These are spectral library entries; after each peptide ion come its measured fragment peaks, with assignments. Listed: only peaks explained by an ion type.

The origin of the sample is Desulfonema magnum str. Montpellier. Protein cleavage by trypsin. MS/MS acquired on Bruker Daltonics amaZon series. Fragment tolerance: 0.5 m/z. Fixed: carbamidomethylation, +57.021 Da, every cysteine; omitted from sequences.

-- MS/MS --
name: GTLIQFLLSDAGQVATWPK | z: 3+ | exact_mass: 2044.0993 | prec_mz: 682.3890
357.3   106 a4,
430.3   471 y3,
495.2   127 b5-H2O,
531.3   599 y4,
580.3   476 y11^2 or b11^2,
602.4   820 y5,
636.8   622 y12^2,
660.3   154 b6,
701.4   257 y6,
722.9   423 b14^2,
757.9   442 b15^2,
766.8   327 y14^2,
773.6   212 b7,
808.2   999 b16^2,
831.0   315 y15^2,
878.6   94 y16-H2O^2,
886.6   853 b8 or y8,
892.5   953 b17-H2O^2,
950.0   73 b18^2
Match confidence: confident

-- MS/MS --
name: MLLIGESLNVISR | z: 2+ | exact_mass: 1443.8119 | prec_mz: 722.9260
262.1   273 y2,
375.3   364 y3,
474.3   216 y4,
528.4   149 b5,
588.5   608 y5,
657.4   670 b6,
701.5   463 y6,
788.7   563 y7,
857.4   327 b8,
917.6   805 y8,
974.7   999 y9,
1087.8   871 y10,
1183.8   505 b11
Match confidence: confident

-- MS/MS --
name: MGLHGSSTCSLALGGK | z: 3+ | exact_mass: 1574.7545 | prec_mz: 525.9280
335.8   76 b7^2,
374.2   362 y4,
403.3   171 y8^2,
439.1   76 b4,
445.3   845 y5,
466.2   202 b9^2,
500.8   248 b10-H2O^2,
520.1   999 precursor-H2O^3,
557.3   469 b11-H2O^2,
566.0   565 b11^2,
569.6   232 y12^2,
602.2   252 b12^2,
645.4   276 y7,
658.2   72 b13^2,
722.8   281 y15^2,
771.3   93 b8,
1018.6   86 b10
Match confidence: confident

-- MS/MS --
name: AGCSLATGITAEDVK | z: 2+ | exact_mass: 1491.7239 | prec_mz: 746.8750
246.0   162 y2,
358.1   189 b4-H2O,
461.2   346 a5,
471.2   240 b5-H2O,
489.2   751 b5,
560.2   929 b6,
643.4   512 b7-H2O,
662.3   999 y6,
683.0   155 y13^2,
700.3   280 b8-H2O,
702.4   158 y14-H2O^2,
775.5   255 y7,
813.5   691 b9-H2O,
831.6   237 b9,
832.5   805 y8,
914.3   150 b10-H2O,
933.7   410 y9,
985.4   220 b11-H2O,
1003.4   224 b11,
1004.7   665 y10,
1005.9   388 y10 isotope,
1132.8   201 b12,
1204.8   169 y12,
1247.8   217 b13
Match confidence: confident